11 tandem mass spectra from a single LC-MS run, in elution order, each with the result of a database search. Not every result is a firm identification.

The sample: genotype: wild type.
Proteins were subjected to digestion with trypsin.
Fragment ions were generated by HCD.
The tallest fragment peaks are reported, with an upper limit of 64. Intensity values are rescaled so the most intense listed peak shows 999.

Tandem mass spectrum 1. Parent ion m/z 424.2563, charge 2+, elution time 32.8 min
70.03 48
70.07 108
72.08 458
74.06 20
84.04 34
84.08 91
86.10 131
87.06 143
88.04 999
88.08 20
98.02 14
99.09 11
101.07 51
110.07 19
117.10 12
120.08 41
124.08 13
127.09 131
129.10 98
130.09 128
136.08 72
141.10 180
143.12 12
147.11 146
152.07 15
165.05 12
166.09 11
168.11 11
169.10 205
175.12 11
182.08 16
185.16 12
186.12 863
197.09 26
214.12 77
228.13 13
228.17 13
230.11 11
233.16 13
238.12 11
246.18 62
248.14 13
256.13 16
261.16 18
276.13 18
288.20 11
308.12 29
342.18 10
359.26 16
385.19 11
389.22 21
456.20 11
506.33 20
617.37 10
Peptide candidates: {"NVQFLVK": "75%", "anything else": "25%"}
Annotation: 72.08 = immonium V | 84.04 = immonium Q-17 | 84.08 = immonium K-17 | 86.10 = immonium L/I | 87.06 = a1 | 101.07 = immonium Q | 120.08 = immonium F | 129.10 = y1-18 | 130.09 = y1-17 | 147.11 = y1 | 186.12 = a2 | 197.09 = b2-17 | 214.12 = b2 | 228.13 = int VQ | 228.17 = y2-18 | 233.16 = int FL-28 | 246.18 = y2 | 248.14 = int QF-28 | 261.16 = int FL | 276.13 = int QF | 342.18 = b3 | 359.26 = y3 | 389.22 = int QFL | 506.33 = y4 | 617.37 = y5-17

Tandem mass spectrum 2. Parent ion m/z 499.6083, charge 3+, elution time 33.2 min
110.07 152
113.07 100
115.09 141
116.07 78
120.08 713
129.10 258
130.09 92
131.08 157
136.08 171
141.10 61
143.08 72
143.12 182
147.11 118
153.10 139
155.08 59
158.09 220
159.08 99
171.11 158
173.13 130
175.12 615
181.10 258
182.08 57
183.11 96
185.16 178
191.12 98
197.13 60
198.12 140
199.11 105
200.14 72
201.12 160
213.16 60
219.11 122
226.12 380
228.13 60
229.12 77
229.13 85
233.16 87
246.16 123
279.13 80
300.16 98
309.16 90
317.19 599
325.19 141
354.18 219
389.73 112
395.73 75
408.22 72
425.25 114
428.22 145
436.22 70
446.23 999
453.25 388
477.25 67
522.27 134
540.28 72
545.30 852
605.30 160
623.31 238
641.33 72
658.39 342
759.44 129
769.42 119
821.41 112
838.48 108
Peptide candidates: {"[Carbamidomethyl]-APQVSTPTLVEAAR": "70%", "anything else": "30%"}
Annotation: 115.09 = int AA-28 | 143.08 = int AA | 158.09 = y1-17 | 171.11 = int TP-28 | 175.12 = y1 | 181.10 = int TP-18 | 185.16 = int LV-28 | 198.12 = a2 | 199.11 = int TP | 200.14 = int QV-28 | 201.12 = int VE-28 | 213.16 = int LV | 226.12 = b2 | 228.13 = int QV | 229.12 = int VE | 229.13 = y2-17 | 246.16 = y2 | 300.16 = y3-17 | 317.19 = y3 | 325.19 = int PQV | 354.18 = b3 | 425.25 = a4 | 428.22 = y4-18 | 436.22 = b4-17 | 446.23 = y4 | 453.25 = b4 | 522.27 = b5-18 | 540.28 = b5 | 545.30 = y5 | 623.31 = b6-18 | 641.33 = b6 | 658.39 = y6 | 759.44 = y7 | 821.41 = b8-18 | 838.48 = y8-18

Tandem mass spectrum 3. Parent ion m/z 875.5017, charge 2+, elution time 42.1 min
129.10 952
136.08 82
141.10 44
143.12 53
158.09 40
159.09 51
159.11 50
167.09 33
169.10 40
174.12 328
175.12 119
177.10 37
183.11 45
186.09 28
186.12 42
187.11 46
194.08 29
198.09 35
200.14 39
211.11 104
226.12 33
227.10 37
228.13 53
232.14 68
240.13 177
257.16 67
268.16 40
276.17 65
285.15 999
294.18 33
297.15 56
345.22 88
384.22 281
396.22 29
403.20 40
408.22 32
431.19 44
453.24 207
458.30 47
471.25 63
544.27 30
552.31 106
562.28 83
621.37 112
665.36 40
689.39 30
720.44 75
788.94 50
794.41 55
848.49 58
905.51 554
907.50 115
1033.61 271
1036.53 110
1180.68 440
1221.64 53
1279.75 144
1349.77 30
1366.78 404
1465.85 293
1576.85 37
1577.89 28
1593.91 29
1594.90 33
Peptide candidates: {"[Carbamidomethyl]-VQVSVFKGQVYILGR": "90%"}
Modifications: carbamidomethylation on the N-terminus | Explained intensity: 76% | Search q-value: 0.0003
Annotation: 129.10 = a1 | 136.08 = immonium Y | 158.09 = y1-17 | 159.11 = int VS-28 | 169.10 = int VS-18 | 175.12 = y1 | 186.09 = int GQ | 186.12 = int KG | 187.11 = int VS | 200.14 = int QV-28 | 228.13 = int QV | 232.14 = y2 | 257.16 = a2 | 276.17 = int FK | 285.15 = b2 | 345.22 = y3 | 384.22 = b3 | 453.24 = b4-18 | 458.30 = y4 | 471.25 = b4 | 552.31 = b5-18 | 621.37 = y5 | 720.44 = y6 | 788.94 = y14-17(2+) | 848.49 = y7 | 905.51 = y8 | 1033.61 = y9 | 1180.68 = y10 | 1279.75 = y11 | 1366.78 = y12 | 1465.85 = y13 | 1593.91 = y14 | 1594.90 = y14 M+1

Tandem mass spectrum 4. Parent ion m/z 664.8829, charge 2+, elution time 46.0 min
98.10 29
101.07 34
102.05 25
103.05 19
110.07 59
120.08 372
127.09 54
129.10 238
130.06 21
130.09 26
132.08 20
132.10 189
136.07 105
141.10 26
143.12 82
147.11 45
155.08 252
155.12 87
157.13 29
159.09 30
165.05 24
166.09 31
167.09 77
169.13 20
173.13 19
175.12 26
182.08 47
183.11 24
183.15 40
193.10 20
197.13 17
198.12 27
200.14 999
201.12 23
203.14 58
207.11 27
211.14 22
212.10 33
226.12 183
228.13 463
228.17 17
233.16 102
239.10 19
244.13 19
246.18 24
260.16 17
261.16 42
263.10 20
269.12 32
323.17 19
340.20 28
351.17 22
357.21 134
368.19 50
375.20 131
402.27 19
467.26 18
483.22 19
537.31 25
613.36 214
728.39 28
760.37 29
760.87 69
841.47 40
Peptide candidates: {"[Carbamidomethyl]-GLFIIDPNGVVK": "75%", "anything else": "25%"}
Annotation: 120.08 = immonium F | 129.10 = y1-18 | 130.09 = y1-17 | 147.11 = y1 | 200.14 = a2 | 212.10 = int PN | 228.13 = b2 | 228.17 = y2-18 | 233.16 = int LF-28 | 246.18 = y2 | 261.16 = int LF | 269.12 = int PNG | 368.19 = int PNGV | 375.20 = b3 | 402.27 = y4 | 467.26 = int PNGVV | 613.36 = y6 | 728.39 = y7 | 841.47 = y8

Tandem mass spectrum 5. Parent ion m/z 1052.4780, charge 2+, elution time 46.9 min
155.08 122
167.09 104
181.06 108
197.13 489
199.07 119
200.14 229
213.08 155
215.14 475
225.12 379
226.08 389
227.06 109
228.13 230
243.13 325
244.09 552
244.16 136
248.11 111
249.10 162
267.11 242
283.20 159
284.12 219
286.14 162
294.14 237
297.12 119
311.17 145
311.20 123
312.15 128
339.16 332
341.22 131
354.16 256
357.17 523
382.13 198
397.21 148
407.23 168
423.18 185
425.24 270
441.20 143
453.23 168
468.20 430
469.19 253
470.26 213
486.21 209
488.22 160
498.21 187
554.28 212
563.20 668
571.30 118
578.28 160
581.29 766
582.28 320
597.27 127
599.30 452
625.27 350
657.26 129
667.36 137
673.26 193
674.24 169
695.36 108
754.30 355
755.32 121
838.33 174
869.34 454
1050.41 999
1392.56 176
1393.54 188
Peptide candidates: {"EIENLILNDPDFQHEDY": "90%"}
Modifications: none | Explained intensity: 51% | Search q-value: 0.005
Annotation: 215.14 = a2 | 225.12 = b2-18 | 243.13 = b2 | 339.16 = int IEN-18 | 341.22 = int NLI | 354.16 = b3-18 | 357.17 = int IEN | 382.13 = int HED | 468.20 = b4-18 | 469.19 = b4-17 | 470.26 = int IENL | 486.21 = b4 | 563.20 = y4 | 571.30 = a5 | 581.29 = b5-18 | 582.28 = b5-17 | 599.30 = b5 | 625.27 = int PDFQH | 673.26 = y5-18 | 674.24 = y5-17 | 695.36 = b6-17 | 838.33 = y6 | 1050.41 = y8 | 1392.56 = y11

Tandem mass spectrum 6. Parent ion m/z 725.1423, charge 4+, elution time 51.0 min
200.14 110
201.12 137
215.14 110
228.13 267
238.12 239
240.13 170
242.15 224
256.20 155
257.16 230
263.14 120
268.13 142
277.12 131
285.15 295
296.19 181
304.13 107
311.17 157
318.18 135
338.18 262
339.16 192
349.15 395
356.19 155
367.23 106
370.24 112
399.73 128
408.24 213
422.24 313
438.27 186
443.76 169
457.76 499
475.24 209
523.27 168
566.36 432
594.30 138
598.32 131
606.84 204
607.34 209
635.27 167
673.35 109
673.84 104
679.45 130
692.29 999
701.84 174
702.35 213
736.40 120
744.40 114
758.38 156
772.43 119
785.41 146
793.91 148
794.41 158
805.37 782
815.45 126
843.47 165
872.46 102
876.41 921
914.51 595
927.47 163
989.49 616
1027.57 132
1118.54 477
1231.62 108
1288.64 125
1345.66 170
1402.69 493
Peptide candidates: {"[Carbamidomethyl]-YQKPVVAAIQGVALGGGLELALGC[Carbamidomethyl]HYR": "70%", "anything else": "30%"}
Annotation: 228.13 = int GVA | 242.15 = int IQ | 257.16 = int QK | 285.15 = int QGV | 296.19 = int PVV | 338.18 = y2 | 349.15 = b2 | 356.19 = int QGVA | 367.23 = int PVVA | 422.24 = b7(2+) | 438.27 = int PVVAA | 457.76 = b8(2+) | 475.24 = y3 | 598.32 = b11-17(2+) | 606.84 = b11(2+) | 607.34 = b11(2+) M+1 | 635.27 = y4 | 692.29 = y5 | 701.84 = y13(2+) | 702.35 = y13(2+) M+1 | 758.38 = y14(2+) | 772.43 = b6 | 793.91 = y15(2+) | 794.41 = y15(2+) M+1 | 805.37 = y6 | 843.47 = b7 | 876.41 = y7 | 914.51 = b8 | 927.47 = y18-17(2+) | 989.49 = y8 | 1118.54 = y9 | 1231.62 = y10 | 1288.64 = y11 | 1345.66 = y12 | 1402.69 = y13

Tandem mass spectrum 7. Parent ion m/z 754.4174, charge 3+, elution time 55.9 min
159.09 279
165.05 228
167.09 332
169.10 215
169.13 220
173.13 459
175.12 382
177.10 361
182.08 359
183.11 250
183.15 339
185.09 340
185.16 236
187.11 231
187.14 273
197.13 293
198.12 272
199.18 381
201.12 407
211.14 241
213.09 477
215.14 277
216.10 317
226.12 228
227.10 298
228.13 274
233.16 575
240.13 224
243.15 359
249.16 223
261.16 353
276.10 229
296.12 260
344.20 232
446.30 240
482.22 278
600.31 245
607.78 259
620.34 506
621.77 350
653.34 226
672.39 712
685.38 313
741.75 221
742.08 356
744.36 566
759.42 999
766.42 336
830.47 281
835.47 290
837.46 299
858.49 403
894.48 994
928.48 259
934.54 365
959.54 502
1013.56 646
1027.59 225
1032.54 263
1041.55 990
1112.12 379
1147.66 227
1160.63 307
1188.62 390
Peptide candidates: {"ARVYYIAGFFLTVSPESVLK picked at isotope +1": "99%"}
Modifications: none | Explained intensity: 32% | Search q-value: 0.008
Annotation: 215.14 = y4-17(2+) | 446.30 = y4 | 653.34 = b5 | 672.39 = y6 | 759.42 = y7 | 766.42 = b6 | 837.46 = b7 | 858.49 = y8 | 894.48 = b8 | 959.54 = y9 | 1013.56 = a9 | 1041.55 = b9 | 1160.63 = a10 | 1188.62 = b10

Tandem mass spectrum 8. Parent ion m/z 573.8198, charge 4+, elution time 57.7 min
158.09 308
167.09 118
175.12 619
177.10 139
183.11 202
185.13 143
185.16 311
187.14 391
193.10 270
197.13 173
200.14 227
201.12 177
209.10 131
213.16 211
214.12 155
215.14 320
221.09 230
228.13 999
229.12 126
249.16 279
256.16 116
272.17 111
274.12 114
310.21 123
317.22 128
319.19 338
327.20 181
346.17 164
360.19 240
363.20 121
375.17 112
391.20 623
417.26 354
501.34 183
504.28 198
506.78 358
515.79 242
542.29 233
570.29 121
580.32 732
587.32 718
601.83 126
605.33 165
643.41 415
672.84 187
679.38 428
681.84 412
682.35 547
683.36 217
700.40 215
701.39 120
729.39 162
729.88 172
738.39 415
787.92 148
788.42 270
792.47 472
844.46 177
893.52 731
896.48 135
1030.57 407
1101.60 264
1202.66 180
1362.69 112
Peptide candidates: {"[Carbamidomethyl]-LGYLTLVLC[Carbamidomethyl]TAHTLVYGGKR": "70%", "anything else": "30%"}
Annotation: 158.09 = y1-17 | 175.12 = y1 | 185.16 = int LV-28 | 187.14 = int LT-28 | 193.10 = int GY-28 | 197.13 = int LT-18 | 200.14 = a2 | 209.10 = int AH | 213.16 = int LV | 215.14 = int LT | 221.09 = int GY | 228.13 = b2 | 274.12 = int LC[Carbamidomethyl] | 363.20 = a3 | 375.17 = int LC[Carbamidomethyl]T | 391.20 = b3 | 417.26 = y4 | 504.28 = b4 | 506.78 = y9-18(2+) | 515.79 = y9(2+) | 580.32 = y5 | 587.32 = b5-18 | 601.83 = y11(2+) | 605.33 = b5 | 672.84 = y12-18(2+) | 679.38 = y6 | 681.84 = y12(2+) | 682.35 = y12(2+) M+1 | 700.40 = b6-18 | 729.39 = y13-18(2+) | 729.88 = y13-17(2+) | 738.39 = y13(2+) | 787.92 = y14(2+) | 788.42 = y14(2+) M+1 | 792.47 = y7 | 844.46 = y15(2+) | 893.52 = y8 | 1030.57 = y9 | 1101.60 = y10 | 1202.66 = y11 | 1362.69 = y12

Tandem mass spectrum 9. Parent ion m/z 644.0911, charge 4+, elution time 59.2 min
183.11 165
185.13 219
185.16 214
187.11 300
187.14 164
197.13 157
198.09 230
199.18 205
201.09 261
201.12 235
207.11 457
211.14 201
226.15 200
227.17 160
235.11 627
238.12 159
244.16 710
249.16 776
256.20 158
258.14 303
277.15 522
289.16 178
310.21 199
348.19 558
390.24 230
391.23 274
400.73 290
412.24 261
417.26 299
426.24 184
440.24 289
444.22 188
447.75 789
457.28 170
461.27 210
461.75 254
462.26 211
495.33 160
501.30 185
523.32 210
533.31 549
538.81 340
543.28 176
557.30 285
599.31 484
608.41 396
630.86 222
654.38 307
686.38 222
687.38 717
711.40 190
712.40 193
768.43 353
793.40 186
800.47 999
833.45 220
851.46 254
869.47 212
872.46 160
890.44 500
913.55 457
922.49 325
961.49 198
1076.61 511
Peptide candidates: unidentified

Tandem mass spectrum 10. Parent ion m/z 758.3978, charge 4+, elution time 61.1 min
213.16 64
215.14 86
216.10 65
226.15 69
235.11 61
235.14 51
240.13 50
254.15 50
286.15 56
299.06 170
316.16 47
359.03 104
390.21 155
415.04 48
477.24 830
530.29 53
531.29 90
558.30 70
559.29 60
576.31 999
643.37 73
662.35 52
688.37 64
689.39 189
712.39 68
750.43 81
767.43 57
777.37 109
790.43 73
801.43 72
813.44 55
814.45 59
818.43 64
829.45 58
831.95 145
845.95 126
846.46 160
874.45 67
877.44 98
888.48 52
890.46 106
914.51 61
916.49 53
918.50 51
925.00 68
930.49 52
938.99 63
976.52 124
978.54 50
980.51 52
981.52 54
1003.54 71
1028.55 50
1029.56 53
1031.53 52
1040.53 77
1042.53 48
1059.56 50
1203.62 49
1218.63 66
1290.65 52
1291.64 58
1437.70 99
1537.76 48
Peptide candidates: {"KGSISGISM[Oxidation]VLAAYVVFSYC[Carbamidomethyl]ISYKELK picked at isotope +1": "90%"}
Modifications: oxidation on M9 and carbamidomethylation on C20 | Explained intensity: 15% | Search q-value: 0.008
Annotation: 530.29 = b6 | 643.37 = b7 | 712.39 = b8-18 | 767.43 = y6 | 813.44 = b9-64 | 814.45 = b9-64 M+1 | 818.43 = y13(2+) | 877.44 = b9 | 976.52 = b10 | 1040.53 = y8 | 1203.62 = y9 | 1290.65 = y10 | 1291.64 = y10 M+1 | 1437.70 = y11

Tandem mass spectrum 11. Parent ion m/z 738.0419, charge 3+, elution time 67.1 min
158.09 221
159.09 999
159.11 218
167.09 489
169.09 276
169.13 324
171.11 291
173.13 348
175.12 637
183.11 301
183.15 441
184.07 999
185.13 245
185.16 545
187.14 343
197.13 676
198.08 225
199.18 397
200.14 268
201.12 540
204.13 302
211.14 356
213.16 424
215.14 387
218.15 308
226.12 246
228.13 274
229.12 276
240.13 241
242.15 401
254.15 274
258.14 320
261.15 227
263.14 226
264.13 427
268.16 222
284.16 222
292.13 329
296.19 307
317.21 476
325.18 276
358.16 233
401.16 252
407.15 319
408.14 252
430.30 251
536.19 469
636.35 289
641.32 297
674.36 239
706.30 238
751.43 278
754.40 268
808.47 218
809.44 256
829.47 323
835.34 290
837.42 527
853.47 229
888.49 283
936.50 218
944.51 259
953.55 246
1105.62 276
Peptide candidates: {"[Carbamidomethyl]-SFDELGEIIQSVYEDLVAK": "75%", "anything else": "25%"}
Annotation: 159.11 = y3(2+) | 200.14 = y2-18 | 201.12 = y2-17 | 218.15 = y2 | 264.13 = a2 | 292.13 = b2 | 317.21 = y3 | 358.16 = int DEL | 407.15 = b3 | 408.14 = int YED | 430.30 = y4 | 536.19 = b4 | 674.36 = y6 | 706.30 = b6 | 835.34 = b7 | 837.42 = y7 | 936.50 = y8